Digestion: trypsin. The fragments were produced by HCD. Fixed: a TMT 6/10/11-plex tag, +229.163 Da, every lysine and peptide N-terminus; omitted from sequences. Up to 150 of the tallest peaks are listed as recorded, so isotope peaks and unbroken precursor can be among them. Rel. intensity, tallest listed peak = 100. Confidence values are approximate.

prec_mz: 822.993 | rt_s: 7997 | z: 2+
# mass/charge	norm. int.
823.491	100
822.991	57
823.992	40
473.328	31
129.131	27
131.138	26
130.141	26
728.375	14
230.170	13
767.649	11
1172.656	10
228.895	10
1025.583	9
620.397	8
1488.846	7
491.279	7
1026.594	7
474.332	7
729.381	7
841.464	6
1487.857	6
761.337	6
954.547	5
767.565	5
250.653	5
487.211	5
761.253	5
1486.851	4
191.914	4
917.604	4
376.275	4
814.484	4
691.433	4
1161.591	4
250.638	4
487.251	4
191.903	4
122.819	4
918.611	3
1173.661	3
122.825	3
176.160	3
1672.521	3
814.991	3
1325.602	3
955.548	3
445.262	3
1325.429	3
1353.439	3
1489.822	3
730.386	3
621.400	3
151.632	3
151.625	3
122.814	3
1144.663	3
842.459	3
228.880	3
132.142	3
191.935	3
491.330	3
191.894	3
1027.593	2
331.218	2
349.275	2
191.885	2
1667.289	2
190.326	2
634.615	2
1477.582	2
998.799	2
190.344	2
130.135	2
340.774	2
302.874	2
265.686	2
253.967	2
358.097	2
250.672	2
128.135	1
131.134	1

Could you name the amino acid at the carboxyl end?
Lysine (K).

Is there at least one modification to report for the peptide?
No reportable modification.

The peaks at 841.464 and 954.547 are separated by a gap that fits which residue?
The step is 113.083; leucine or isoleucine (L/I) has residue mass 113.084 and matches it.

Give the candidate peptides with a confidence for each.
* TGGPADLLAFPK | very high

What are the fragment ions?
376.275: y1
473.328: y2
620.397: y3
691.433: y4
917.604: y6
331.218: b1
445.262: b3
728.375: b6
841.464: b7
954.547: b8
1025.583: b9
1172.656: b10
1144.663: a10
814.484: prec-NH3(2+)
822.991: prec(2+)
230.170: cleaved tag
128.135: tag reporter
129.131: tag reporter
130.135: tag reporter
130.141: tag reporter
131.134: tag reporter
131.138: tag reporter
132.142: tag reporter iso1
474.332: y2 iso1
621.400: y3 iso1
729.381: b6 iso1
730.386: b6 iso2
814.991: prec-NH3(2+) iso1
823.491: prec(2+) iso1
823.992: prec(2+) iso2
918.611: y6 iso1
955.548: b8 iso1
1026.594: b9 iso1
1027.593: b9 iso2
1173.661: b10 iso1